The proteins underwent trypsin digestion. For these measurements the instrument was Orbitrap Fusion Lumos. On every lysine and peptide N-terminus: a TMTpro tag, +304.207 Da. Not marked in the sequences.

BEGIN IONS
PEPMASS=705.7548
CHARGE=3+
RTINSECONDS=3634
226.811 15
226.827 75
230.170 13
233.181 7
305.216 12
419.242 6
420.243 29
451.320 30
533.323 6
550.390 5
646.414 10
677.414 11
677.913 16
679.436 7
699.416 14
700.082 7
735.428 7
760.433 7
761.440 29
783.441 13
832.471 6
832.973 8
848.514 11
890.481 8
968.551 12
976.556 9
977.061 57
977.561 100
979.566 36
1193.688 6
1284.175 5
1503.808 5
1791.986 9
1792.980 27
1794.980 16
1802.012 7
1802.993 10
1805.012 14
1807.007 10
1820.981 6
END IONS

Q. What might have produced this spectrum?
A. DLLDENKEVK
Posterior probability: 0.99

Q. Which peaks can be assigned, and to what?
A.
305.216,whole tag
420.243,b(1)
451.320,y(1)
533.323,b(2)
550.390,y(2)
646.414,b(3)
677.913,y(6)++
679.436,y(3)
700.082,p-NH3+++
735.428,y(7)++
761.440,b(4)
783.441,b(8)++
832.973,b(9)++
848.514,y(9)++
890.481,b(5)

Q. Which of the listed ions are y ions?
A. y1, y2, y3, y6, y7 and y9.

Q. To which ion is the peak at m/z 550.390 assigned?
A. The signal at m/z 550.390 is annotated y(2): the last 2 residues (VK), charge 1+.

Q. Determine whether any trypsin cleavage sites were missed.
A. 1 missed: after K7.

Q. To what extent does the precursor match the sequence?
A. theoretical_mz=705.7541; error=+1.0 ppm.